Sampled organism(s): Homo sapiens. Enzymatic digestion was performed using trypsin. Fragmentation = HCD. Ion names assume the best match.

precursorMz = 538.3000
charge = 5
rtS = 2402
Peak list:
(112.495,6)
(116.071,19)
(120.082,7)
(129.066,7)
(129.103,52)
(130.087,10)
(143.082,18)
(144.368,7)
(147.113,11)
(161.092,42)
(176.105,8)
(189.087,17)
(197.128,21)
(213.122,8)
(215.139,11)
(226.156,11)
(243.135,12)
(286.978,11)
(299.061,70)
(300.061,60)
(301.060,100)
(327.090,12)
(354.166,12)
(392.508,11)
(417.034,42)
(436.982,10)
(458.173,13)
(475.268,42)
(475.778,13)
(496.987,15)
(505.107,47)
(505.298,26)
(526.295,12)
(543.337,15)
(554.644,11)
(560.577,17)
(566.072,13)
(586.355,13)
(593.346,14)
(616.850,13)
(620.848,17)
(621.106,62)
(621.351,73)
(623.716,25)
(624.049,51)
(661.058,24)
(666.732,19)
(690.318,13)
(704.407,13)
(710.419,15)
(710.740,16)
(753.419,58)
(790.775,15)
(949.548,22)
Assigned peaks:
147.113  y_1
505.298  y_5
753.419  y_7
949.548  y_9
475.268  y_9(2+)
623.716  y_17(3+)
666.732  y_18(3+)
710.419  y_19(3+)
189.087  b_2
690.318  b_6
129.103  y_1-H2O
130.087  y_1-NH3
161.092  a_2
120.082  F immonium
624.049  y_17(3+)+i
First choice: STQLEMQ[Deamidated]LEKPKPVKPVTFSTGIK - leaning; STQ[Deamidated]LEMQLEKPKPVKPVTFSTGIK - doubtful; STQLEMQLEKPKPVKPVTFSTGIK picked at isotope +1 - doubtful
Species: Homo sapiens
Observed mass: 2686.464 Da